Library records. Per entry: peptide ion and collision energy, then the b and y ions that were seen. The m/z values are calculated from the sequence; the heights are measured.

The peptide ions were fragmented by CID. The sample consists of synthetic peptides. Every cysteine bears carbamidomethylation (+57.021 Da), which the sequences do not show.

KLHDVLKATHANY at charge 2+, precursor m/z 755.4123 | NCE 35
242.186   4 b2 | 296.124   2 y2 | 367.161   3 y3
379.245   10 b3 | 459.246   1 y8++ | 494.272   24 b4
504.220   17 y4 | 508.780   2 y9++ | 566.293   3 y10++
572.335   21 b10++ | 593.341   32 b5 | 605.268   17 y5
607.854   69 b11++ | 634.823   100 y11++ | 664.875   72 b12++
676.305   29 y6 | 691.365   46 y12++ | 706.425   33 b6
804.400   33 y7 | 834.520   23 b7 | 905.557   17 b8
917.484   36 y8 | 1006.604   22 b9 | 1016.552   41 y9
1131.579   34 y10 | 1143.663   13 b10 | 1214.700   6 b11
1268.638   11 y11 | 1381.722   3 y12

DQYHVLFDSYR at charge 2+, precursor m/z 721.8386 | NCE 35
244.093   6 b2 | 338.182   3 y2 | 400.701   5 y6++
407.156   3 b3 | 425.214   44 y3 | 509.735   2 b8++
518.764   27 y8++ | 540.241   19 y4 | 544.215   25 b4
553.251   3 b9++ | 600.296   41 y9++ | 634.783   1 b10++
643.283   51 b5 | 664.325   35 y10++ | 687.310   44 y5
756.367   23 b6 | 800.394   100 y6 | 899.462   60 y7
903.436   14 b7 | 1018.463   29 b8 | 1036.521   38 y8
1105.495   2 b9 | 1199.584   11 y9 | 1268.558   2 b10

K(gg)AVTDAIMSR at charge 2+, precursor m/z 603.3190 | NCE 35
175.119   2 y1 | 262.151   9 y2 | 314.182   33 b2
315.166   3 b5++ | 393.191   29 y3 | 407.227   2 b7++
413.251   55 b3 | 446.731   2 y8++ | 472.747   3 b8++
482.250   2 y9++ | 506.276   12 y4 | 514.298   10 b4
516.263   2 b9++ | 577.313   27 y5 | 629.325   12 b5
692.340   20 y6 | 700.362   6 b6 | 793.387   79 y7
813.446   18 b7 | 892.456   100 y8 | 944.487   9 b8
963.493   15 y9 | 1031.519   5 b9

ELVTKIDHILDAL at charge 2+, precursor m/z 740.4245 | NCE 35
243.134   8 b2 | 318.166   3 y3 | 342.202   5 b3
431.250   6 y4 | 443.250   3 b4 | 468.761   7 b8++
519.303   2 y9++ | 525.303   7 b9++ | 544.334   6 y5
569.827   4 y10++ | 571.345   3 b5 | 581.845   11 b10++
619.361   14 y11++ | 639.359   100 b11++ | 674.877   57 b12++
675.903   10 y12++ | 681.393   16 y6 | 684.429   11 b6
796.420   11 y7 | 799.456   11 b7 | 909.504   13 y8
936.515   19 b8 | 1037.599   9 y9 | 1049.599   29 b9
1138.647   16 y10 | 1162.683   11 b10 | 1237.715   5 y11
1277.710   2 b11

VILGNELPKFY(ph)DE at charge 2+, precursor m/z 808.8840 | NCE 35
263.087   4 y2 | 326.244   3 b3 | 383.265   2 b4
496.212   4 y7++ | 497.308   3 b5 | 506.117   5 y3
617.755   2 y9++ | 626.351   14 b6 | 653.185   8 y4
677.844   7 b11++ | 702.808   50 y11++ | 735.357   33 b12++
739.435   25 b7 | 759.350   5 y12++ | 781.280   11 y5
836.488   2 b8 | 878.333   100 y6 | 964.583   5 b9
991.417   35 y7 | 1111.651   20 b10 | 1120.460   5 y8
1234.503   9 y9 | 1291.524   26 y10 | 1354.681   14 b11
1404.608   18 y11 | 1469.708   4 b12